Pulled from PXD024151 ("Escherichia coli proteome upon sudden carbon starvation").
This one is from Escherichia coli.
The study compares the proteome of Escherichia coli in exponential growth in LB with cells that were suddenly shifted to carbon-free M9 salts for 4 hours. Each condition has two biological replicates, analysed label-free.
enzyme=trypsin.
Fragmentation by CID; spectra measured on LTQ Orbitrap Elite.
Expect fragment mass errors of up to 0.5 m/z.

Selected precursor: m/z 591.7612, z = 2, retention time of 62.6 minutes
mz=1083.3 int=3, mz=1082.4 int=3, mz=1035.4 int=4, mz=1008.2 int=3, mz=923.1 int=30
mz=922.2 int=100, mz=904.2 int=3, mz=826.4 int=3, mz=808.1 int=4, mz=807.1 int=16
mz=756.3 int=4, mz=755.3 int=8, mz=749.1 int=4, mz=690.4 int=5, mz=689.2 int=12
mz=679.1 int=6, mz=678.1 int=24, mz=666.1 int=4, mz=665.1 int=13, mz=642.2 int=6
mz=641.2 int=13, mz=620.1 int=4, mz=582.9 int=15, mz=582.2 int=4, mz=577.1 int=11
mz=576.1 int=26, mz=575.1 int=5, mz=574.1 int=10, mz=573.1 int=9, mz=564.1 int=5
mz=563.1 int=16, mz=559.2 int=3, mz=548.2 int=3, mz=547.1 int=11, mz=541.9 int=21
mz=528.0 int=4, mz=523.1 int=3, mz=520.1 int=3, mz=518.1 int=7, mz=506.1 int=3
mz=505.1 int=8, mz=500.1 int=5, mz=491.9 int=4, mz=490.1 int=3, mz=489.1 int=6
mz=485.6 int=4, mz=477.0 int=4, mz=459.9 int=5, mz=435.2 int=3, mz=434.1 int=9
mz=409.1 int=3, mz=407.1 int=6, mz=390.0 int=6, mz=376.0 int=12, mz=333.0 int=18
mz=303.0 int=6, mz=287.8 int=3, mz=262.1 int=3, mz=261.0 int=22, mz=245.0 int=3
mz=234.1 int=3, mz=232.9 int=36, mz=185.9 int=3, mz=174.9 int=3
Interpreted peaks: 922.2 y(7)+ | 232.9 a(2)+ | 923.1 y(7)+ isotope | 678.1 y(5)+ | 261.0 b(2)+ | 807.1 y(6)+ | 563.1 y(4)+ | 376.0 b(3)+ | 434.1 y(3)+ | 505.1 b(4)+ | 518.1 y(8)++ | 303.0 y(2)+ | 679.1 y(5)+ isotope | 564.1 y(4)+ isotope | 1035.4 y(8)+ | 620.1 b(5)+ | 808.1 y(6)+ isotope | 749.1 b(6)+ | 1008.2 b(8)+ | 904.2 y(7)-H2O+ | 435.2 y(3)+ isotope | 506.1 b(4)+ isotope | 174.9 y(1)+
Potential peptides:
* FLDEDEMQR	99%
Modifications: none | Calculated mass: 1181.5023 Da | Precursor mass error: +4.7 ppm | Intensity explained: 54% | Bond coverage: 8 of 8 | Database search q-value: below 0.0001 | Protein's organism: Escherichia coli | Precursor neutral mass: 1181.508 Da | Order not fixed by the main ion series: none